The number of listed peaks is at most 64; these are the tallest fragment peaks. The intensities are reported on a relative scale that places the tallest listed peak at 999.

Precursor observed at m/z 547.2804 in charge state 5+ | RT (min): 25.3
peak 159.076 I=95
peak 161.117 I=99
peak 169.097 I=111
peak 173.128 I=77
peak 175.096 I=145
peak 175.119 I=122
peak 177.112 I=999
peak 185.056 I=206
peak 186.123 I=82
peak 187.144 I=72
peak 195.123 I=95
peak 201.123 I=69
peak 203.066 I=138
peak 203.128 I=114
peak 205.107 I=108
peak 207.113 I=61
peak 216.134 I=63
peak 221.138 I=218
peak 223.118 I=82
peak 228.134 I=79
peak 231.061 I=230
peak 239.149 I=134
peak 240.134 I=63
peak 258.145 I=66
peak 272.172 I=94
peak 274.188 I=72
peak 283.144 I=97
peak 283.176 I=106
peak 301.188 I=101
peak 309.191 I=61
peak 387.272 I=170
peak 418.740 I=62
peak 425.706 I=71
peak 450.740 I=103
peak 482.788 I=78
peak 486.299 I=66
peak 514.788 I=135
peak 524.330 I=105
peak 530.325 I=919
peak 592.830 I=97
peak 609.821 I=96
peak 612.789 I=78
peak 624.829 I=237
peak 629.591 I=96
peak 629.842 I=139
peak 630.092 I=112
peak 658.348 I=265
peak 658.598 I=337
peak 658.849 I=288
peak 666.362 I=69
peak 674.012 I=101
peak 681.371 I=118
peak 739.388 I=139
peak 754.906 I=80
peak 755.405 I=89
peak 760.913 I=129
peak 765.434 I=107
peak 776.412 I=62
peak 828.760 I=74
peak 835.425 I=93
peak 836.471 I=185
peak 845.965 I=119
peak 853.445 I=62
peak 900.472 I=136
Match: DDASKPVHLTC(cam)FIGYKAGM(ox)THIVR (confident)
Mods: carbamidomethylation on C11 and oxidation on M19 | Theoretical neutral mass: 2731.3574 Da | Intensity explained: 30% | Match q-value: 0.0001
Explained peaks:
peak 159.076 I=95 = unassigned
peak 161.117 I=99 = unassigned
peak 169.097 I=111 = unassigned
peak 173.128 I=77 = unassigned
peak 175.096 I=145 = unassigned
peak 175.119 I=122 = y1+
peak 177.112 I=999 = unassigned
peak 185.056 I=206 = unassigned
peak 186.123 I=82 = unassigned
peak 187.144 I=72 = unassigned
peak 195.123 I=95 = unassigned
peak 201.123 I=69 = unassigned
peak 203.066 I=138 = a2+
peak 203.128 I=114 = unassigned
peak 205.107 I=108 = unassigned
peak 207.113 I=61 = unassigned
peak 216.134 I=63 = unassigned
peak 221.138 I=218 = unassigned
peak 223.118 I=82 = unassigned
peak 228.134 I=79 = unassigned
peak 231.061 I=230 = b2+
peak 239.149 I=134 = unassigned
peak 240.134 I=63 = unassigned
peak 258.145 I=66 = y6+++
peak 272.172 I=94 = unassigned
peak 274.188 I=72 = y2+
peak 283.144 I=97 = unassigned
peak 283.176 I=106 = unassigned
peak 301.188 I=101 = unassigned
peak 309.191 I=61 = unassigned
peak 387.272 I=170 = y3+
peak 418.740 I=62 = y8-CH4SO++
peak 425.706 I=71 = b8++
peak 450.740 I=103 = y8++
peak 482.788 I=78 = y9-CH4SO++
peak 486.299 I=66 = unassigned
peak 514.788 I=135 = y9++
peak 524.330 I=105 = y4+
peak 530.325 I=919 = unassigned
peak 592.830 I=97 = y11-CH4SO++
peak 609.821 I=96 = unassigned
peak 612.789 I=78 = b11++
peak 624.829 I=237 = y11++
peak 629.591 I=96 = unassigned
peak 629.842 I=139 = unassigned
peak 630.092 I=112 = unassigned
peak 658.348 I=265 = unassigned
peak 658.598 I=337 = unassigned
peak 658.849 I=288 = unassigned
peak 666.362 I=69 = unassigned
peak 674.012 I=101 = y17+++
peak 681.371 I=118 = y12++
peak 739.388 I=139 = y19+++
peak 754.906 I=80 = y13++
peak 755.405 I=89 = y13++ M+1
peak 760.913 I=129 = unassigned
peak 765.434 I=107 = y7-CH4SO+
peak 776.412 I=62 = unassigned
peak 828.760 I=74 = unassigned
peak 835.425 I=93 = unassigned
peak 836.471 I=185 = y8-CH4SO+
peak 845.965 I=119 = unassigned
peak 853.445 I=62 = unassigned
peak 900.472 I=136 = y8+

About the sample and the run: Origin (species): Drosophila melanogaster. Ovaries lysed in SDS, acetone precipitated, urea denatured, reduced, alkylated, trypsin digested; biotinylated peptides enriched on streptavidin beads and eluted with acetonitrile/TFA; label-free LC-MS/MS on Orbitrap Eclipse. Sample conditions: material: ovary; genotype: transgenic Zucchini-TurboID; treatment: bait: Zucchini-TurboID; extract: streptavidin-enriched biotinylated peptides. The peptides result from digestion with trypsin. The measurements used Orbitrap Eclipse as the mass spectrometer and HCD for fragmentation.